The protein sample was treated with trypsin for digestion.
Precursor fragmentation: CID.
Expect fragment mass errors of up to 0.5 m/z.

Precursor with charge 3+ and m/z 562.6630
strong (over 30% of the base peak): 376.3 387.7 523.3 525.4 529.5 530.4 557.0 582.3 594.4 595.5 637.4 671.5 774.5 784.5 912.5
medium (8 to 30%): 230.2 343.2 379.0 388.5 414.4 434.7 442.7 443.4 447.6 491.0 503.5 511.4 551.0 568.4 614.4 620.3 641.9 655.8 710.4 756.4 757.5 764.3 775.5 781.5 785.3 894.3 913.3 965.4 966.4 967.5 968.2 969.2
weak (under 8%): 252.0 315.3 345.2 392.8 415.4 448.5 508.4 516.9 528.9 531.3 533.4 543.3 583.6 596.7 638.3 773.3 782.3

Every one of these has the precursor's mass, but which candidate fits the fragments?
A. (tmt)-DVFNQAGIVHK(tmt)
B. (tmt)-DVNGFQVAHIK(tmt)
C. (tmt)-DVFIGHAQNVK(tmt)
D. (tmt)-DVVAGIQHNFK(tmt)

Best fit: D

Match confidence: confident, 99%
Labelled peaks: 345.2: b1; 376.3: y1; 387.7: y4²⁺; 392.8: b6²⁺; 508.4: y6²⁺; 523.3: y2; 525.4: b8²⁺ or b3-H2O; 543.3: b3; 557.0: parent-H2O³⁺; 582.3: b9²⁺; 614.4: b4; 637.4: y3; 638.3: y3 M+1; 655.8: b10²⁺; 671.5: y10²⁺ or b5; 756.4: y4-H2O; 774.5: y4; 775.5: y4 M+1; 784.5: b6; 785.3: b6 M+1; 912.5: b7; 913.3: b7 M+1